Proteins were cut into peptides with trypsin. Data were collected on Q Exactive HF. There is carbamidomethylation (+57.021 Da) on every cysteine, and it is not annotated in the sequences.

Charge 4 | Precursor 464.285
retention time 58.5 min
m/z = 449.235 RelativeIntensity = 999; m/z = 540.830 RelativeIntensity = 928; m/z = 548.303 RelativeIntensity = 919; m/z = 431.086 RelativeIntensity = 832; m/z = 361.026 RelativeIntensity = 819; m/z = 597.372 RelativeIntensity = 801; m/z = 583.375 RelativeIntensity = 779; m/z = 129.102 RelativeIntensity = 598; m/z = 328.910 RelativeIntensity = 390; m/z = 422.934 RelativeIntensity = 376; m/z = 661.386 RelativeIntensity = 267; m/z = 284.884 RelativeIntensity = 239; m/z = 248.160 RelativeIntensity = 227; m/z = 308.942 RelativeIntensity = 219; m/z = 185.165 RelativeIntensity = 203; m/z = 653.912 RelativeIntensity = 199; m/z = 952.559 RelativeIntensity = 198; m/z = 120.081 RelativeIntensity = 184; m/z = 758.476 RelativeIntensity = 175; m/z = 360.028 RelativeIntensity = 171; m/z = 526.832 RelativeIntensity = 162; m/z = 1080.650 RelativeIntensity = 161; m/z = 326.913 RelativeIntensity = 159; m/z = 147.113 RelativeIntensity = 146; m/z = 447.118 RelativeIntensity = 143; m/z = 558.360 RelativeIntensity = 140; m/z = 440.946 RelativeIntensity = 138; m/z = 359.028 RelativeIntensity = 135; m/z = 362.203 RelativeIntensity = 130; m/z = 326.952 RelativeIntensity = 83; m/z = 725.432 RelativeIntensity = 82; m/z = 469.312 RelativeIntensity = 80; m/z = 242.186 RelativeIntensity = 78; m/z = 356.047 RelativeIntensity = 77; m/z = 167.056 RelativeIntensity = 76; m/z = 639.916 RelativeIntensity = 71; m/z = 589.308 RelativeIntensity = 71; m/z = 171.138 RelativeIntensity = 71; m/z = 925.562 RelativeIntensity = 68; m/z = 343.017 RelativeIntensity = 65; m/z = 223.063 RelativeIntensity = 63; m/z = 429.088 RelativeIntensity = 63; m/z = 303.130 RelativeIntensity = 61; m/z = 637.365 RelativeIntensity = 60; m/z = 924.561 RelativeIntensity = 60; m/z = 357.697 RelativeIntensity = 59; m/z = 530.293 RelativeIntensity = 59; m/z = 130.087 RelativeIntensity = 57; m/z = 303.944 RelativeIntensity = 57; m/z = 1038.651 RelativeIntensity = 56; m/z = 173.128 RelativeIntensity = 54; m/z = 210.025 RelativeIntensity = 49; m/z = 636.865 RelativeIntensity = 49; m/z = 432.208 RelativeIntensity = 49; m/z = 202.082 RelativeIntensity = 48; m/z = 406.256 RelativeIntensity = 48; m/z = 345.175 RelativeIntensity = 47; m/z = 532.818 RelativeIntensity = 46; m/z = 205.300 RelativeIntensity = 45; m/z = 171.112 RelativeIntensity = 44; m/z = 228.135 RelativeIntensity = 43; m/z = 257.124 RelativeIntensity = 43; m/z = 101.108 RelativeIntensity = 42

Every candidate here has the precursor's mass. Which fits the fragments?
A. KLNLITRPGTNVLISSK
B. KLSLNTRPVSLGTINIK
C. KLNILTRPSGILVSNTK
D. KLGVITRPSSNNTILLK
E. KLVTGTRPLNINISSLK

C

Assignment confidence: firm
Peaks accounted for: {"a1": 101.108, "y1-H2O": 129.102, "y1-NH3": 130.087, "y1": 147.113, "int(GI)": 171.112, "int(SN)": 202.082, "int(LN)": 228.135, "b2": 242.186, "y2": 248.160, "int(SNT)": 303.130, "y3-NH3": 345.175, "y3": 362.203, "y4-NH3": 432.208, "y4": 449.235, "b4": 469.312, "y5-H2O": 530.293, "b10^2+": 540.830, "y5": 548.303, "b11^2+": 597.372, "y12^2+": 636.865, "y12^2+ isotope": 637.365, "b12^2+": 653.912, "y6": 661.386, "b10": 1080.650}